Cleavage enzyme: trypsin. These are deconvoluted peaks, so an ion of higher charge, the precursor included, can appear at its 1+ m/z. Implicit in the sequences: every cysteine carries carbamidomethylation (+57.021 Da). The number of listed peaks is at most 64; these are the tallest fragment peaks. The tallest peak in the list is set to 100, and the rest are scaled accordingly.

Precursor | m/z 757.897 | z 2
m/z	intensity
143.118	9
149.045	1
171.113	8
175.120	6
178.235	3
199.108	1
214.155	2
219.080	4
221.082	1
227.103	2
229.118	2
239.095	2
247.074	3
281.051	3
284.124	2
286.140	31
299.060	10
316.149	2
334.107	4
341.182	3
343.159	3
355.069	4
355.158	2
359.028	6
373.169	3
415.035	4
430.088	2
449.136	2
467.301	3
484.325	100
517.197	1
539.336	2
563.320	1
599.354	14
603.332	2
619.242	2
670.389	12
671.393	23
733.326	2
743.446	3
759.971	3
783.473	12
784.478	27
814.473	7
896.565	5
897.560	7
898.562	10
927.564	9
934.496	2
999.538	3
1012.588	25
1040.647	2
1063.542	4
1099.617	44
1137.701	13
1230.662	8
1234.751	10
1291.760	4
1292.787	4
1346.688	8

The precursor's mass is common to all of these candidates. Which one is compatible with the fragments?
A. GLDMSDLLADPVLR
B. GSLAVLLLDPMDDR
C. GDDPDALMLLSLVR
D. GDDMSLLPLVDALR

GLDMSDLLADPVLR, option A.

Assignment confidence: 98%
What each peak is: a(2) at 143.118, b(2) at 171.113, y(1) at 175.120, internal-MS at 219.080, internal-LD at 229.118, internal-DM at 247.074, internal-ADP at 284.124, b(3) at 286.140, internal-SDL at 316.149, internal-DMS at 334.107, internal-DMSD at 449.136, y(4)-NH3 at 467.301, y(4) at 484.325, y(5) at 599.354, b(6) at 619.242, y(6) at 670.389, y(7) at 783.473, y(8) at 896.565